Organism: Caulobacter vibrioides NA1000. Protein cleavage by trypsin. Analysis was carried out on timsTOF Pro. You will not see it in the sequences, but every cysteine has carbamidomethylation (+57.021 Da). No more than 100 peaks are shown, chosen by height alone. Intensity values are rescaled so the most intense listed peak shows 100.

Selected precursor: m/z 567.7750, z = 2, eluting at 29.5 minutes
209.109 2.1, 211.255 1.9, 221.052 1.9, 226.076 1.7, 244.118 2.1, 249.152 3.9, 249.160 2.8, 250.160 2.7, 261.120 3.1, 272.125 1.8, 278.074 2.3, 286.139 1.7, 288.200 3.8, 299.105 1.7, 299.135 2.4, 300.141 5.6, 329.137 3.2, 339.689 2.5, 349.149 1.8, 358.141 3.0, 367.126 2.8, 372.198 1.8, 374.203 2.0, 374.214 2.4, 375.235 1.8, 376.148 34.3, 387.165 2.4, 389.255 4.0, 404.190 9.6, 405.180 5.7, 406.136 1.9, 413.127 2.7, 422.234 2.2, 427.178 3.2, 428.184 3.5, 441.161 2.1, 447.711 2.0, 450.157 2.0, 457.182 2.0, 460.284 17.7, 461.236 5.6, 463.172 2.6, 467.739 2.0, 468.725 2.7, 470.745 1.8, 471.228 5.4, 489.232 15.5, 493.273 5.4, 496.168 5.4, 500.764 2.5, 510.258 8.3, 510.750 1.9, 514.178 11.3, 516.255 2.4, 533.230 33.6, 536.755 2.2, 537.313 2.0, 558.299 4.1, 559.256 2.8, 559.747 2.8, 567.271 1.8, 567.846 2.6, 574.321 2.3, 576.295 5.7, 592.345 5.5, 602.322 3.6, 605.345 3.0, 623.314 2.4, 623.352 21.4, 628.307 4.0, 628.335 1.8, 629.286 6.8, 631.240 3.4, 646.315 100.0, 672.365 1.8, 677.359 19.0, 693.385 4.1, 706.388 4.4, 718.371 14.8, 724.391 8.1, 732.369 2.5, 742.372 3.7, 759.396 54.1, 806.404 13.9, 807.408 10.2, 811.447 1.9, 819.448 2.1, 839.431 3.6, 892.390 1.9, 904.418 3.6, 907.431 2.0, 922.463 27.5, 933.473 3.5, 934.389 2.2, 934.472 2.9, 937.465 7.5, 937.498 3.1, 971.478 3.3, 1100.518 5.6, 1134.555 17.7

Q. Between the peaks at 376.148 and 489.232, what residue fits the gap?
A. Between the peaks lies a gap of 113.084, matching leucine or isoleucine (L/I), for which the residue mass is 113.084.

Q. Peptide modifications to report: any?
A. No, none to report.

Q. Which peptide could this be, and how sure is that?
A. DPYLLENDR (prob. 0.99)

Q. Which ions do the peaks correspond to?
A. 404.190 (y3), 533.230 (y4), 646.315 (y5), 759.396 (y6), 922.463 (y7), 510.258 (y8++), 376.148 (b3), 489.232 (b4), 602.322 (b5), 387.165 (y3-NH3), 628.307 (y5-H2O), 629.286 (y5-NH3), 742.372 (y6-NH3), 358.141 (b3-H2O), 471.228 (b4-H2O), 461.236 (a4), 574.321 (a5), 559.256 (precursor-NH3++), 374.203 (int PYL)

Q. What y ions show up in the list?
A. y3, y4, y5, y6, y7 and y8.

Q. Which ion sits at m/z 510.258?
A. Peak m/z 510.258 -> y8++: the last 8 residues (PYLLENDR), charge 2+.

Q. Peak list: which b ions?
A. b3, b4 and b5.